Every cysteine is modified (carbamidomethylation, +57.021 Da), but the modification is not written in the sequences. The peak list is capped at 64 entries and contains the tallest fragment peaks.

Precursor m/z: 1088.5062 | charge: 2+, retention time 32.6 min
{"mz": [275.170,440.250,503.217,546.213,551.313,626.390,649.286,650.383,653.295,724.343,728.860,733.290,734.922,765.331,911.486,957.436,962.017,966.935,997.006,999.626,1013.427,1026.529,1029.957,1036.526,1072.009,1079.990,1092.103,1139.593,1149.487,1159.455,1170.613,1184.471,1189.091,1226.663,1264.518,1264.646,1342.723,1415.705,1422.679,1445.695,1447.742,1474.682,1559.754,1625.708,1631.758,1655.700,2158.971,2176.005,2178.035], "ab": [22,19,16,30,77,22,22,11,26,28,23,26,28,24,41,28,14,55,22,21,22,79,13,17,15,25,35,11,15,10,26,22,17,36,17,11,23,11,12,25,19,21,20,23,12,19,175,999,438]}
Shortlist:
* IMNGEADAM[+15.9949]SLDGGFVYIAGK as its M+1 isotope	70%
* IMN[+0.9840]GEADAM[+15.9949]SLDGGFVYIAGK	15%
Assigned peaks, taking the likeliest candidate: 275.17 [y3], 551.31 [y5], 650.38 [y6], 911.49 [y9], 1026.53 [y10], 1139.59 [y11], 1226.66 [y12], 1559.75 [y15], 1149.49 [b11], 1264.52 [b12], 957.44 [y19-NH3(2+)]

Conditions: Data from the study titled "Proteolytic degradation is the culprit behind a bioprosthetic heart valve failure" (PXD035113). The analysed material came from Homo sapiens. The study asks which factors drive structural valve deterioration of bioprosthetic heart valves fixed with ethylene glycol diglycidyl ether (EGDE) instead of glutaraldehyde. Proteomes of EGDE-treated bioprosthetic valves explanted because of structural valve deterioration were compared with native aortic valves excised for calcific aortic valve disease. The proteins had been digested by trypsin. Source instrument: maXis.